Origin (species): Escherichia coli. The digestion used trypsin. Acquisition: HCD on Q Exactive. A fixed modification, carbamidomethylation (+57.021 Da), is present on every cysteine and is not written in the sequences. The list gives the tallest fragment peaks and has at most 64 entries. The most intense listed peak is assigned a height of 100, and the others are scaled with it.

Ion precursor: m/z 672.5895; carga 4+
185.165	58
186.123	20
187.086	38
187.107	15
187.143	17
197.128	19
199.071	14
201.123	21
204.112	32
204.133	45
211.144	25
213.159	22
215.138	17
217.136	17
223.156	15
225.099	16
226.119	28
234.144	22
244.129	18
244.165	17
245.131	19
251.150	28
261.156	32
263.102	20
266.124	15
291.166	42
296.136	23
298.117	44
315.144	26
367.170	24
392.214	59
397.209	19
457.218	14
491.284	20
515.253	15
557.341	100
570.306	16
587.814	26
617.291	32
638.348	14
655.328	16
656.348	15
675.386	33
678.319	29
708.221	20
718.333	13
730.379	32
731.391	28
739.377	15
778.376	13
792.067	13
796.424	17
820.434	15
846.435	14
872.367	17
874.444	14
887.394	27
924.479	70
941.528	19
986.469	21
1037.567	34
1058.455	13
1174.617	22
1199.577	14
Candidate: WQFDDDKLNTLHHLGAGTFVTSGK (confidence 90%)
Theoretical neutral mass: 2686.3140 Da; Matched intensity: 30%; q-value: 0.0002; Protein match: Uncharacterized protein YddH (yddH, P76121); Species: Escherichia coli; Neutral mass: 2686.329 Da
Peaks accounted for: {"186.123": "y2-H2O", "187.107": "y2-NH3", "204.133": "y2", "291.166": "y3", "298.117": "b2-NH3", "315.144": "b2", "392.214": "y4", "491.284": "y5", "587.814": "y12^2", "638.348": "y6", "656.348": "y13^2", "796.424": "y8", "820.434": "y16^2", "924.479": "y10", "1037.567": "y11", "1174.617": "y12"}